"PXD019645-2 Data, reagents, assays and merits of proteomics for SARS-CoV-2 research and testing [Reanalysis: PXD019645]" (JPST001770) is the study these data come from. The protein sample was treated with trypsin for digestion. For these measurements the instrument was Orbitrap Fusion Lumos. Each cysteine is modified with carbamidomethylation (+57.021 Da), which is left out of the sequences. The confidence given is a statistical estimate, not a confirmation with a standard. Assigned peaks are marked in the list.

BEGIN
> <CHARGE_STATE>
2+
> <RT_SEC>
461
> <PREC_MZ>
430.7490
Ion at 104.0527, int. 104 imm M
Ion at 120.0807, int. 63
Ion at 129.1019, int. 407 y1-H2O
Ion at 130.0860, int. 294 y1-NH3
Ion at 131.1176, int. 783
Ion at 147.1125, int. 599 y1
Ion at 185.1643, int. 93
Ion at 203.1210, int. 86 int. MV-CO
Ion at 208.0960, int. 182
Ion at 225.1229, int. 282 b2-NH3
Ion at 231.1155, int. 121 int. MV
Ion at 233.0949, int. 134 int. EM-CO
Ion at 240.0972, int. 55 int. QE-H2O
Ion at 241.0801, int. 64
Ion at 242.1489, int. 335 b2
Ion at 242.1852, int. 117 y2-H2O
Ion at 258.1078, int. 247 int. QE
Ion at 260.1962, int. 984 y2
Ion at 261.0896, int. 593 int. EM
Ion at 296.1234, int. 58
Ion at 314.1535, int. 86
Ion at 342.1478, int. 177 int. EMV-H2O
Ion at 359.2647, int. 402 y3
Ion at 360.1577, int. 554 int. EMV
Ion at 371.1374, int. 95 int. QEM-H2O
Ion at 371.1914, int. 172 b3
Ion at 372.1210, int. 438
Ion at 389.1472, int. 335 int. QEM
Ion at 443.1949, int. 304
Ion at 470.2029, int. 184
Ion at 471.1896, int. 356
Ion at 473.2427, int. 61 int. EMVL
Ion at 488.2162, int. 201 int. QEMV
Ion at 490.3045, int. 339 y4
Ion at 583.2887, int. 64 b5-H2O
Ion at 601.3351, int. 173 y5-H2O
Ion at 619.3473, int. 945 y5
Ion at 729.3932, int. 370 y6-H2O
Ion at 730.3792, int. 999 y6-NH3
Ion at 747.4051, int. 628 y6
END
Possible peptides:
- LQEMVLK, probability 0.50
- LQEMVIK, probability 0.50
Neutral mass: 859.483 Da